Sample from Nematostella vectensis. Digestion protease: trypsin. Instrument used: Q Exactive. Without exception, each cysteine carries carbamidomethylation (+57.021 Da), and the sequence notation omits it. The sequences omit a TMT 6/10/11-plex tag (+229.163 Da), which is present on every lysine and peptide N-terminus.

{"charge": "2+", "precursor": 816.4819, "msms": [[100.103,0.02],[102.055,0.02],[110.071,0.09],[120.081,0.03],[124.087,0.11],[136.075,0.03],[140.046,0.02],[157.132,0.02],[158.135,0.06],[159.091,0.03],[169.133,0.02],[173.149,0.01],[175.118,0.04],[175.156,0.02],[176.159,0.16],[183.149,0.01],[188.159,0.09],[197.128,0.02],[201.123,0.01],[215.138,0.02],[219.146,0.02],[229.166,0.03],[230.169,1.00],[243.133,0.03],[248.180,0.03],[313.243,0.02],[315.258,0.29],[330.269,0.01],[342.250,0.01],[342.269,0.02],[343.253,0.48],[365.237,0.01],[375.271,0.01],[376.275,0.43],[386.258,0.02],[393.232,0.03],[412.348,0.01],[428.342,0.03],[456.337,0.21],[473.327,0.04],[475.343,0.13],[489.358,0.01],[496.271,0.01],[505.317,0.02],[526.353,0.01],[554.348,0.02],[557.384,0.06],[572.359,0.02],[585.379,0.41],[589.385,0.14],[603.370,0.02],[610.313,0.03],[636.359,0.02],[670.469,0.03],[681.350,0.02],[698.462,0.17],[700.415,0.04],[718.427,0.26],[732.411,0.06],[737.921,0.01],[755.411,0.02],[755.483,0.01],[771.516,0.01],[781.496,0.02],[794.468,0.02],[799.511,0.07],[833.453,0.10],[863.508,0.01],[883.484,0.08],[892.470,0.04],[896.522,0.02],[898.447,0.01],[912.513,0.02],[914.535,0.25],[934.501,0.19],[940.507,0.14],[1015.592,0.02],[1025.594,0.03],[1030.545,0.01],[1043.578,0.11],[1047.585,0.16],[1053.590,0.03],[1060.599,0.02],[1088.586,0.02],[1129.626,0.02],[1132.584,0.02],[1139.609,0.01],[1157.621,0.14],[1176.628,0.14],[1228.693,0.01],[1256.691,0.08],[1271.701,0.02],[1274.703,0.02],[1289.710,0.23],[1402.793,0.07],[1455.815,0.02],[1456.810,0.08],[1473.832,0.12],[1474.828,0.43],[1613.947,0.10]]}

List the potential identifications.
ILELTDENVK [0.99]

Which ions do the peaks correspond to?
376.275 y1, 475.343 y2, 589.385 y3, 718.427 y4, 833.453 y5, 934.501 y6, 1047.585 y7, 1176.628 y8, 1289.710 y9, 343.253 b1, 456.337 b2, 585.379 b3, 698.462 b4, 799.511 b5, 914.535 b6, 1043.578 b7, 1157.621 b8, 1256.691 b9, 572.359 y3-NH3, 700.415 y4-H2O, 1271.701 y9-H2O, 636.359 y9-H2O^2, 781.496 b5-H2O, 896.522 b6-H2O, 1139.609 b8-H2O, 315.258 a1, 428.342 a2, 557.384 a3, 670.469 a4, 771.516 a5, 1129.626 a8, 1228.693 a9, 197.128 int(LT-H2O), 215.138 int(LT), 243.133 int(LE), 102.055 Imm-E, 230.169 intact tag

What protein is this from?
DNA-directed RNA polymerase II subunit RPB3 (NEMVEDRAFT_v1g190101, A7SI64), residues 11 to 20.